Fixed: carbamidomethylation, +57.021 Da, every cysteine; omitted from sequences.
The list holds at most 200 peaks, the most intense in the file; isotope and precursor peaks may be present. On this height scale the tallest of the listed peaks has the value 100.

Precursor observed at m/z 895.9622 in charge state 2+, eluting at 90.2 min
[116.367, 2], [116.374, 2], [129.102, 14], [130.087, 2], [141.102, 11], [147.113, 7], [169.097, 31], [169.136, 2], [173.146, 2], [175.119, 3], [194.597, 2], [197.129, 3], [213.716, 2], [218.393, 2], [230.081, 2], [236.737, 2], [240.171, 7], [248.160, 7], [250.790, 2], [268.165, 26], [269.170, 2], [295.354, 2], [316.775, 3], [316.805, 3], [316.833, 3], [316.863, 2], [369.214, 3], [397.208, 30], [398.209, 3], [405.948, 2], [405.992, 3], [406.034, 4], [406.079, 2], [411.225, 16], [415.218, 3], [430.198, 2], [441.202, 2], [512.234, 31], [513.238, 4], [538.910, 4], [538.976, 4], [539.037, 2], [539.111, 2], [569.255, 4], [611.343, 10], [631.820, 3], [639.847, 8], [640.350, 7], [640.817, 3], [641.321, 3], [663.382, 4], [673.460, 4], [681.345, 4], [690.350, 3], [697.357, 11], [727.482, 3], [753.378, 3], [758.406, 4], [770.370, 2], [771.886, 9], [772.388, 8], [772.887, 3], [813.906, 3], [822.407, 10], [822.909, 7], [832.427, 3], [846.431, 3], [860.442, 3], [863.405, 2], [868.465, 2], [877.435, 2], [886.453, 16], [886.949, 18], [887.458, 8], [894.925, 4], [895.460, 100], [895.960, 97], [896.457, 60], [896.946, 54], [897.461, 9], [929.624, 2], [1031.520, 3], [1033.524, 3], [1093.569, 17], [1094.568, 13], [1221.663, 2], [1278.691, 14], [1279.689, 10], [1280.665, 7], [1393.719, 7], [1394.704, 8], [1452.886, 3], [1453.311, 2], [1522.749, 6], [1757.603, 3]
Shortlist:
1. [+42.0106]-AGVENGKPTHFTVYTK, probability 0.99
PTMs: acetylation on the N-terminus
Molecular formula: C81H123N21O25
Calculated monoisotopic mass: 1789.8999 Da
Source protein: Filamin-B (FLNB, O75369)
Residues: 858-873
Taxon: Homo sapiens
Observed mass: 1789.910 Da
Stretches of unproven order: A1-N5, P8-H10
Assigned peaks:
147.11,y1
248.16,y2
411.23,y3
611.34,y5
758.41,y6
1093.57,y9
1221.66,y10
1278.69,y11
639.85,y11++
1033.52,b10
641.32,b12++
129.10,y1-H2O
130.09,y1-NH3
813.91,b15-H2O++
895.96,parent++
640.35,y11++ 13C
896.46,parent++ 13C
1094.57,y9 13C
1279.69,y11 13C

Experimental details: The sample originates from Homo sapiens. Sample details: material: cell line; strain: OVCA433. The proteins had been digested by trypsin. The technique used to fragment the peptides was HCD.